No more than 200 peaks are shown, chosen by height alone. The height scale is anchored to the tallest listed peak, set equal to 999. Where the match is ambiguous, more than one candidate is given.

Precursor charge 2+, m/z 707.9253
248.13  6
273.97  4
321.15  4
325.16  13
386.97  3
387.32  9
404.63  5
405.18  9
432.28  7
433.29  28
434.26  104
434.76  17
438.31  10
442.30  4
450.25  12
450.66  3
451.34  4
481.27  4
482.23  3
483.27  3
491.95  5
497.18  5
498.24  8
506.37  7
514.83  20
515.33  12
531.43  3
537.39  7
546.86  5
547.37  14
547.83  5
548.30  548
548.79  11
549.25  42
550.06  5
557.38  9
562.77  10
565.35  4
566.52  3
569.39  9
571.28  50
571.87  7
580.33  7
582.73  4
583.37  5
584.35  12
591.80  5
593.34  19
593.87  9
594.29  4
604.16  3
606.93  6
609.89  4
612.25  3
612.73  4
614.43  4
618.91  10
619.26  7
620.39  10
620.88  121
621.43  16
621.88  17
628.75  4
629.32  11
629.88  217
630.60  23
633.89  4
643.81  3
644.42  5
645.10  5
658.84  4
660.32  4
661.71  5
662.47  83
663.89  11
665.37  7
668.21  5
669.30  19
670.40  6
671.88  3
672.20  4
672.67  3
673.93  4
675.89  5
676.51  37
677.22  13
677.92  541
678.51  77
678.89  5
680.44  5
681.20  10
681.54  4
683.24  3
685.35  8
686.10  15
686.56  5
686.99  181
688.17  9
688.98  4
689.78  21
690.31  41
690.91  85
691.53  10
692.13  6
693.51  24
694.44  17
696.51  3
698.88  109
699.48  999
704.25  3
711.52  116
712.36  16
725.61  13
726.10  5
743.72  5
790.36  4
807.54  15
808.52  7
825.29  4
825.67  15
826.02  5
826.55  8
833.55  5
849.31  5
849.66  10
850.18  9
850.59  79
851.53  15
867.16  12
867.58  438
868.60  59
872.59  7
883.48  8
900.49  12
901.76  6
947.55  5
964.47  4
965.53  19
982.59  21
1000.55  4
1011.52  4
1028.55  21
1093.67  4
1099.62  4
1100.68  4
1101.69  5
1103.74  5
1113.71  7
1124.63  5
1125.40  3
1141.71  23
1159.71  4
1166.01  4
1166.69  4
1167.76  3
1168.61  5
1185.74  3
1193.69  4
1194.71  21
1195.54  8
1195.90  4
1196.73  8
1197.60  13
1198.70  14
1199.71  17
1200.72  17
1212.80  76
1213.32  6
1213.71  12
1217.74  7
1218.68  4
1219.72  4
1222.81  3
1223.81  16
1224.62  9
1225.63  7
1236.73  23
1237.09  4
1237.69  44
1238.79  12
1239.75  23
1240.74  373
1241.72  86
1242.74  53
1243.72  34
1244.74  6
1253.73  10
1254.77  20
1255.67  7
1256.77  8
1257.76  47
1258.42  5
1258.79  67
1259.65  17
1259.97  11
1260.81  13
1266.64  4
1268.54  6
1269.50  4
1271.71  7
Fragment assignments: 711.52 = y6, 867.58 = y7 +R, 434.26 = y7^2, 982.59 = y8 +D, 433.29 = b1 +(+304.21)-Q, 548.30 = b2 +D, 1028.55 = b6, 1141.71 = b7 +L, 1240.74 = b8 +V, 620.88 = b8^2, 693.51 = y6-H2O, 850.59 = y7-NH3, 676.51 = a3, 1212.80 = a8, 698.88 = parent-H2O^2, 712.36 = y6 iso1, 851.53 = y7-NH3 iso1, 868.60 = y7 iso1, 1241.72 = b8 iso1
Candidates:
#1 (+304.21)-QDRPVQLVR (confident)
Modified residues: a TMTpro tag on the N-terminus
Chemical formula: C55[13C]7H108N18[15N]2O17
Intensity explained: 37%
Bond coverage: 6 of 8
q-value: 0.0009
Protein match: Putative carboxypeptidase (KY5_7109, A0A291QKS6)
Precursor neutral mass: 1413.836 Da
Order taken from the database: P4-Q6

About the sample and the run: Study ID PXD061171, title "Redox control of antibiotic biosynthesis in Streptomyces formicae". The sample under study is from Streptomyces formicae. Conditions of this sample: material: whole-cell biomass; medium: SFM agar; time: 5 days growth. Digestion: trypsin. Instrument = Orbitrap Eclipse; fragmentation = CID. Fragments were measured at unit resolution, so match them within 0.5 m/z.